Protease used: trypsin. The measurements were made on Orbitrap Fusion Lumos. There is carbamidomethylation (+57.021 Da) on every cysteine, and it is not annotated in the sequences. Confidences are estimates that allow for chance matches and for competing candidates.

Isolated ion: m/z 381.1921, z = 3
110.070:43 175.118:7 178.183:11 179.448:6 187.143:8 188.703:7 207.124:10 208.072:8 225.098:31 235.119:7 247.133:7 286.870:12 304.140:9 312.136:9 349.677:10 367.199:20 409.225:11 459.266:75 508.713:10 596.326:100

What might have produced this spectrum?
SHSPHHGINR
Estimated confidence: confident
Runners-up: none close

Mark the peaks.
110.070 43 immonium H
175.118 7 y1
178.183 11 none
179.448 6 none
187.143 8 none
188.703 7 none
207.124 10 internal-PH-CO
208.072 8 none
225.098 31 b2
235.119 7 internal-PH
247.133 7 none
286.870 12 none
304.140 9 none
312.136 9 b3
349.677 10 none
367.199 20 y6++
409.225 11 none
459.266 75 y4
508.713 10 none
596.326 100 y5

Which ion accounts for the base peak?
m/z 596.326 represents y5, namely the last 5 residues (HGINR), charge 1+.

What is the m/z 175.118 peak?
The identity of the m/z 175.118 peak is y1: the last residue (R), charge 1+.